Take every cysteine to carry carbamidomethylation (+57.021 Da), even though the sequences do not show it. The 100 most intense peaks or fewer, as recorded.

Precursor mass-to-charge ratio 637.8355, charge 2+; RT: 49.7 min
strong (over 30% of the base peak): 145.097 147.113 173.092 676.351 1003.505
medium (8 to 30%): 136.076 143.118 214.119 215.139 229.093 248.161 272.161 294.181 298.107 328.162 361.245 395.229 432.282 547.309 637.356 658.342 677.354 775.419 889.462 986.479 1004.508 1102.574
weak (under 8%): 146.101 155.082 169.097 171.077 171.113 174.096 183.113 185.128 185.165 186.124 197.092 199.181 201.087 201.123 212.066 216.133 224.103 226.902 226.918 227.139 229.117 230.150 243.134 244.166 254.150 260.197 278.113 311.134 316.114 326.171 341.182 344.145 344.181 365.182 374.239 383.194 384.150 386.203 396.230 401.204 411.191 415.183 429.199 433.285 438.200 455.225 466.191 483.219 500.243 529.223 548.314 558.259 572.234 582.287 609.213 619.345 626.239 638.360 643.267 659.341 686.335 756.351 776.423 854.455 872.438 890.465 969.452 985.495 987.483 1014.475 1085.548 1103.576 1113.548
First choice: TAVNNVQ(deam)DALTK (high, 99%)
Modifications: deamidation on Q7; Chemical formula: C53H91N15O21; Error: +4.0 ppm; Intensity explained: 73%; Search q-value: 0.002; Residues the ladder does not order: T1-A2
What each peak is: 143.118 internal AV-CO; 145.097 a2; 146.101 a2 iso1; 147.113 y1; 155.082 b2-H2O; 171.113 internal AV; 173.092 b2; 174.096 b2 iso1; 185.128 internal AL; 186.124 internal VN-CO; 201.123 internal VQ(deam)-CO; 214.119 internal VN; 215.139 internal LT; 229.093 internal NN; 229.117 internal VQ(deam); 230.150 y2-H2O; 244.166 a3; 248.161 y2; 254.150 b3-H2O; 272.161 b3; 316.114 internal Q(deam)DA; 328.162 internal VNN; 344.145 internal VQ(deam)D; 361.245 y3; 386.203 b4; 401.204 internal DALT; 415.183 internal VQ(deam)DA; 429.199 internal Q(deam)DAL; 432.282 y4; 433.285 y4 iso1; 483.219 b5-NH3; 500.243 b5; 547.309 y5; 548.314 y5 iso1; 582.287 b6-NH3; 658.342 y6-H2O; 659.341 y6-H2O iso1; 676.351 y6; 677.354 y6 iso1; 775.419 y7; 776.423 y7 iso1; 872.438 y8-NH3; 889.462 y8; 890.465 y8 iso1; 985.495 y9-H2O; 986.479 y9-NH3; 987.483 y9-NH3 iso1; 1003.505 y9; 1004.508 y9 iso1; 1085.548 y10-NH3; 1102.574 y10; 1103.576 y10 iso1

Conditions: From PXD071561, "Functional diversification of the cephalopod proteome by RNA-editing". Species sampled: Doryteuthis pealeii. Digestion protease: trypsin. Acquisition details: instrument Orbitrap Exploris 480, fragmentation HCD.